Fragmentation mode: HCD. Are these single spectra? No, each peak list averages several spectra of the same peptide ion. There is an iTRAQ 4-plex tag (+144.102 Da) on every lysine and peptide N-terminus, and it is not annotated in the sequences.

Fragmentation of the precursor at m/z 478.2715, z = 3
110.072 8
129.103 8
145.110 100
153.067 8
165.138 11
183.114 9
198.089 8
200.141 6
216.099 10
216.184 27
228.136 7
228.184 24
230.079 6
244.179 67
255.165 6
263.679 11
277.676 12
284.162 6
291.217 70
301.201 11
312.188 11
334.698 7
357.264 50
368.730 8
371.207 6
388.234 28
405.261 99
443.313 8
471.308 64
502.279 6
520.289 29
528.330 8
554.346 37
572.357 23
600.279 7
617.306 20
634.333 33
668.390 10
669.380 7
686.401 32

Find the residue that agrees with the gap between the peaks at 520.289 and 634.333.
The spacing comes out at 114.044. That corresponds to asparagine (N), residue mass 114.043.

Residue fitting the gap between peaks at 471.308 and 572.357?
The match is threonine (T): gap 101.049, residue mass 101.048.

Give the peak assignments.
ion	m/z
y1 +K	291.217
y2 +N	405.261
y3 +D	520.289
y4 +N	634.333
b1 +V	244.179
b2 +I	357.264
b3 +N	471.308
b4 +T	572.357
b5 +N	686.401
y2-NH3	388.234
y3-H2O	502.279
y4-NH3	617.306
b4-H2O	554.346
b5-H2O	668.390
b5-NH3	669.380
a1	216.184
a3	443.313
int NT-H2O	198.089
int IN-CO	200.141
int NT	216.099
int IN	228.136
int ND	230.079
whole tag	145.110

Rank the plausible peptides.
VINTNINDNK
Conf.: 0.99

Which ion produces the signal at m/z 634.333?
m/z 634.333 is due to y4, that is, the last 4 residues (NDNK), charge 1+.

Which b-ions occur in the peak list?
b1, b2, b3, b4 and b5.

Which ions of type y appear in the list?
y1, y2, y3 and y4.